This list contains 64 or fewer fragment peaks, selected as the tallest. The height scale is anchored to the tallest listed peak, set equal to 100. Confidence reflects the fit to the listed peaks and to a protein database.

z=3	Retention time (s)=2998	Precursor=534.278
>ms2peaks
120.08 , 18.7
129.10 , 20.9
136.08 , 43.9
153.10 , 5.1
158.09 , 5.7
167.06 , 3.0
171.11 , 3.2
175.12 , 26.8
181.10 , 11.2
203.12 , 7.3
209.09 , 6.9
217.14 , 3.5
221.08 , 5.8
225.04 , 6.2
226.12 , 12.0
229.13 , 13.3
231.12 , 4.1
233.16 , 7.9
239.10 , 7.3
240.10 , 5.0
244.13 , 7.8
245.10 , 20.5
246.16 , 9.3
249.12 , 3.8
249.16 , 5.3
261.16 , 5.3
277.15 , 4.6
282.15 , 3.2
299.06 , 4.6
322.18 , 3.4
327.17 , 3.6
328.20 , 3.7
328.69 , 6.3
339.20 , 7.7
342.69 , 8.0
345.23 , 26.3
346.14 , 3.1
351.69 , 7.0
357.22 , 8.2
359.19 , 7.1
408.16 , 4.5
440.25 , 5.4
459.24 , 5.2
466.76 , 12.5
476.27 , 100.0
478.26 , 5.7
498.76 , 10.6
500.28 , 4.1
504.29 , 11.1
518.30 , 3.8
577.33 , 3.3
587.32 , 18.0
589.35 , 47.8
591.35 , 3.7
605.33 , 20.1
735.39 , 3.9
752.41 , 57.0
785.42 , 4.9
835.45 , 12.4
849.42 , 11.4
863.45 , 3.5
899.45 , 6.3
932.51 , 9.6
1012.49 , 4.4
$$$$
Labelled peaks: 175.12 y1, 246.16 y2, 345.23 y3, 476.27 y4, 589.35 y5, 752.41 y6, 899.45 y7, 498.76 y8 2+, 244.13 b2, 357.22 b3, 504.29 b4, 605.33 b5, 351.69 b6 2+, 849.42 b7, 1012.49 b8, 158.09 y1-NH3, 229.13 y2-NH3, 328.20 y3-NH3, 459.24 y4-NH3, 735.39 y6-NH3, 835.45 y7-CH4SO, 932.51 y8-CH4SO, 466.76 y8-CH4SO 2+, 226.12 b2-H2O, 339.20 b3-H2O, 587.32 b5-H2O, 342.69 b6-H2O 2+, 785.42 b7-CH4SO, 577.33 a5, 171.11 int. VA, 203.12 int. MV-CO, 231.12 int. MV, 233.16 int. LF-CO, 245.10 int. PM(ox), 249.12 int. FT, 249.16 int. YL-CO, 261.16 int. LF, 277.15 int. YL, 346.14 int. TPM(ox), 408.16 int. PM(ox)Y, 120.08 Imm-F, 136.08 Imm-Y
Matches:
1. DKLFTPM(ox)YLMVAR - confident
Mods: oxidation on M7
Formula: C73H117N17O19S2
Monoisotopic mass: 1599.8153 Da
Matched intensity: 82%
Bonds covered: 11 of 12
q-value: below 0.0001
Measured neutral mass: 1599.812 Da

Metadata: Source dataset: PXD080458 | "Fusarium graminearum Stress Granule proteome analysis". Biological source: Fusarium graminearum. Sample conditions: extract: stress granule-enriched fraction. Cleaved with trypsin. What were the spectra measured on? Q Exactive.